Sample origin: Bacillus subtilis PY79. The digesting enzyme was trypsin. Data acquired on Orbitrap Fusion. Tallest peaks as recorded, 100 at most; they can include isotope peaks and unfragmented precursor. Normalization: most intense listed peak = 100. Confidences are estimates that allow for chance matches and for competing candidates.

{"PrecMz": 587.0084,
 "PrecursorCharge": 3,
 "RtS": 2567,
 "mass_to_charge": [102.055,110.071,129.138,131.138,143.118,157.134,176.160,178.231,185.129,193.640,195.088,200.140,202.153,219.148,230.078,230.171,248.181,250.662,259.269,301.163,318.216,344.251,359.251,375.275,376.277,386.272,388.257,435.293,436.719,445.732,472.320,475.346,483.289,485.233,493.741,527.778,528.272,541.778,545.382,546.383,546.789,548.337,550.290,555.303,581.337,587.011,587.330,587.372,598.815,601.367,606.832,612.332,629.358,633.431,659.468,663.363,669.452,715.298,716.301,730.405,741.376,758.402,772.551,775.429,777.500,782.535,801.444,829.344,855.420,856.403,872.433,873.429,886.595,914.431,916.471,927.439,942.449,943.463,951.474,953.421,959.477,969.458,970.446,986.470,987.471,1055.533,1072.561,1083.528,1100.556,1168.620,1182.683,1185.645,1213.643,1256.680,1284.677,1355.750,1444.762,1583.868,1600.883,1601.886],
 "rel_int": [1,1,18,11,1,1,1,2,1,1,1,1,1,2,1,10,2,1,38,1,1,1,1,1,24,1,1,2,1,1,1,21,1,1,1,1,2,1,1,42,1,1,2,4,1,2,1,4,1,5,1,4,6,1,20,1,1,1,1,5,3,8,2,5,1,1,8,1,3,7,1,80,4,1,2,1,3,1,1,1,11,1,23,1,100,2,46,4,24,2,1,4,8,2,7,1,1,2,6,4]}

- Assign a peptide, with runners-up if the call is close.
  (tmt)-RNEEDNIIAVK(tmt)
Chance of being right: 99%

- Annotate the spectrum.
  102.055,immonium E
129.138,reporter ion
131.138,reporter ion
157.134,internal IA-28
185.129,internal IA
193.640,b(1)^2+
230.078,internal DN
230.171,intact tag
250.662,b(2)^2+
359.251,y(1)-17
376.277,y(1)
386.272,b(1)
472.320,a(2)
475.346,y(2)
483.289,b(2)-17
485.233,b(6)-18^2+
541.778,b(7)-18^2+
546.383,y(3)
581.337,precursor-17^3+
587.011,precursor^3+
598.815,b(8)-17^2+
601.367,a(3)
612.332,b(3)-17
629.358,b(3)
659.468,y(4)
730.405,a(4)
741.376,b(4)-17
758.402,b(4)
772.551,y(5)
855.420,b(5)-18
856.403,b(5)-17
873.429,b(5)
886.595,y(6)
959.477,a(6)
969.458,b(6)-18
970.446,b(6)-17
987.471,b(6)
1072.561,a(7)
1083.528,b(7)-17
1100.556,b(7)
1185.645,a(8)
1213.643,b(8)
1256.680,a(9)
1284.677,b(9)
1355.750,y(10)-18

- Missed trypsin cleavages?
  missed=1; after R1.

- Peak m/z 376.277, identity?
  The annotation at m/z 376.277 is y(1), which stands for the last residue (K), charge 1+.

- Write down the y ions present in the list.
  y1, y2, y3, y4, y5 and y6.